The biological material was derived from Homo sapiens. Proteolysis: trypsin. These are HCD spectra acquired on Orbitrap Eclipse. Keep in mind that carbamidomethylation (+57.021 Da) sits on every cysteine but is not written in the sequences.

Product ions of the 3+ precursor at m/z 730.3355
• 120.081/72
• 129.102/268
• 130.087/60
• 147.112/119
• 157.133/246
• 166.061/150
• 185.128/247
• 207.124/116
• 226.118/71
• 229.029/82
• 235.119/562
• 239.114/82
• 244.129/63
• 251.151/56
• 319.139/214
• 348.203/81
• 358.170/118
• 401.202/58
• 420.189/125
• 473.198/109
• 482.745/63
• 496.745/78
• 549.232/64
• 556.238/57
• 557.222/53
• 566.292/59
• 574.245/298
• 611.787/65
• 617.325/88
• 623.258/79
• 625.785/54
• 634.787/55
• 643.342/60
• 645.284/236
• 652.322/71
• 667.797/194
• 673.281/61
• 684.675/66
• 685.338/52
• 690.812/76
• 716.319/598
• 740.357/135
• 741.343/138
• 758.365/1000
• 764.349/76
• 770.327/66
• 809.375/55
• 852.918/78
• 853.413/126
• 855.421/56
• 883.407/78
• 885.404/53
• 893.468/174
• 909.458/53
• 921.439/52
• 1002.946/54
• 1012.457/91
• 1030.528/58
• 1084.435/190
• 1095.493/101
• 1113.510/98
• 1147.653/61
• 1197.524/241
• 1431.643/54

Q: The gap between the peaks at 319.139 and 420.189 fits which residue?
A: The spacing of 101.050 matches threonine (T), whose residue mass is 101.048.

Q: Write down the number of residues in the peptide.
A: Residue count: 18.

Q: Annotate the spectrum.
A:
| m/z | ion |
|---|---|
| 120.08 | Imm-F |
| 157.13 | a(2) |
| 185.13 | b(2) |
| 207.12 | int. PH-CO |
| 235.12 | int. PH |
| 239.11 | int. TH |
| 244.13 | int. DK |
| 251.15 | int. HL |
| 319.14 | y(2) |
| 348.20 | int. PHL |
| 358.17 | int. DKN |
| 401.20 | b(4) |
| 420.19 | y(3) |
| 473.20 | int. DKND |
| 496.75 | b(9)++ |
| 549.23 | y(4) |
| 623.26 | int. PHLCD |
| 643.34 | b(6) |
| 667.80 | y(10)++ |
| 690.81 | b(12)++ |
| 716.32 | y(11)++ |
| 740.36 | b(7)-H2O |
| 741.34 | b(7)-NH3 |
| 758.37 | b(7) |
| 764.35 | b(13)++ |
| 770.33 | int. PHLCDF |
| 809.38 | y(6) |
| 855.42 | b(8) |
| 885.40 | b(15)++ |
| 1002.95 | y(16)++ |
| 1084.44 | y(8) |
| 1197.52 | y(9) |
| 1431.64 | y(11) |

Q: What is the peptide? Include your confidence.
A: LATDKNDPHLCDFIETHY
Estimated probability: 99%

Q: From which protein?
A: Ferritin heavy chain (FTH1, P02794), residues 121 to 138.

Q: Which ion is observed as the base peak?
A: m/z 758.365: b(7), the first 7 residues (LATDKND), charge 1+.

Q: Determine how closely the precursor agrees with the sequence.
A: Computed m/z 730.3371, giving -2.2 ppm error.